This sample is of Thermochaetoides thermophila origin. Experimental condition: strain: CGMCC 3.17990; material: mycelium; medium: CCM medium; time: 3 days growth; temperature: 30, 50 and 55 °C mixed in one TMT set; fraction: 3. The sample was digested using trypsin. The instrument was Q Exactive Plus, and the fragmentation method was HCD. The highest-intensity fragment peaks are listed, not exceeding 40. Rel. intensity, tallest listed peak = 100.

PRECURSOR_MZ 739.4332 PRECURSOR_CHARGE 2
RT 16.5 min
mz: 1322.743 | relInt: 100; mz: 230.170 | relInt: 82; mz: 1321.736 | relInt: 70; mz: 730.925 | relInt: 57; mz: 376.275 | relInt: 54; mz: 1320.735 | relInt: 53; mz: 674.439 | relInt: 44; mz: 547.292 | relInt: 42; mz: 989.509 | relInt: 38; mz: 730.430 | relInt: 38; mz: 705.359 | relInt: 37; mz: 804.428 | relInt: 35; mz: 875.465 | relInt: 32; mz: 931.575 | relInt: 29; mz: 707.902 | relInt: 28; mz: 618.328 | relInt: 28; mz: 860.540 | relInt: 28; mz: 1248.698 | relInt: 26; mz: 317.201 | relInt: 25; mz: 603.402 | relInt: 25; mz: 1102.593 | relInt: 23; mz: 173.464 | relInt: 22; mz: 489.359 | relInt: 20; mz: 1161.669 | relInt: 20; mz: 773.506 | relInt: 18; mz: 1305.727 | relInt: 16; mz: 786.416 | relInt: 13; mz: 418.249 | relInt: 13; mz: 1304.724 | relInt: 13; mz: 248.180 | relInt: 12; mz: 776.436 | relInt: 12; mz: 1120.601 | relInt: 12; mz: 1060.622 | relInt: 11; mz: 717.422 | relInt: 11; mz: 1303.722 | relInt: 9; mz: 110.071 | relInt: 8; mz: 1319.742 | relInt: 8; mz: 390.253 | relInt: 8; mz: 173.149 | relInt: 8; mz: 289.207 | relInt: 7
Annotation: 376.275 y1 | 489.359 y2 | 603.402 y3 | 674.439 y4 | 773.506 y5 | 860.540 y6 | 931.575 y7 | 1060.622 y8 | 1161.669 y9 | 317.201 b1 | 418.249 b2 | 547.292 b3 | 618.328 b4 | 705.359 b5 | 804.428 b6 | 875.465 b7 | 989.509 b8 | 1102.593 b9 | 786.416 b6-H2O | 289.207 a1 | 390.253 a2 | 776.436 a6 | 730.430 parent-H2O(2+) | 730.925 parent-NH3(2+) | 230.170 intact tag
What it could be:
* (tmt)-STEASVANLK(tmt) (very high)
Modified residues: a TMT 6/10/11-plex tag on the N-terminus and a TMT 6/10/11-plex tag on K10
Calculated monoisotopic mass: 1476.8554 Da
Precursor error: -2.4 ppm
Share of listed intensity explained: 65%
Cleavages seen: 9 of 9
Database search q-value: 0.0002
Protein's organism: Chaetomium thermophilum
Order not shown by the fragments: none